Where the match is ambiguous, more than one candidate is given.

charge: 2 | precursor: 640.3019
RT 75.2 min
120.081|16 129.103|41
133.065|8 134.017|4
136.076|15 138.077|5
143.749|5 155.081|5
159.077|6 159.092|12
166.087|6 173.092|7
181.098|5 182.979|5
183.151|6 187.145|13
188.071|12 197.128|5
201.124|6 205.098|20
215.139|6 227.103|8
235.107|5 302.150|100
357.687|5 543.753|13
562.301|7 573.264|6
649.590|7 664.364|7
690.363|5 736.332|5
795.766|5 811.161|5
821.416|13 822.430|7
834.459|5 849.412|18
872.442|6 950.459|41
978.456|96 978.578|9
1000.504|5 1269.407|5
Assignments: 302.15: y2; 978.46: b8; 950.46: a8; 205.10: y1; 849.41: b7; 136.08: imm Y; 821.42: a7; 159.09: imm W; 227.10: internal EP; 562.30: internal ERYL; 159.08: b2; 573.26: b5; 736.33: b6
Putative peptide: TGEERYLEPW - 0.99
Modified residues: none
Monoisotopic mass: 1278.5881 Da
Error: +0.9 ppm
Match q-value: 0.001
Termini: one end was not made by the enzyme
Order taken from the database: T1-G2, E3-R5

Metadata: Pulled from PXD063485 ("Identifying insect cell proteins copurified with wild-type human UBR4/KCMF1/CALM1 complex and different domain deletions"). The material is from Trichoplusia ni. Sample details: strain: High Five cells; material: purified recombinant human UBR4/KCMF1/CALM1 complex with copurified insect proteins; extract: HisTrap affinity and size-exclusion purification. The digest was prepared with Asp-N. Spectra were acquired by HCD fragmentation; the instrument was Orbitrap Exploris 480.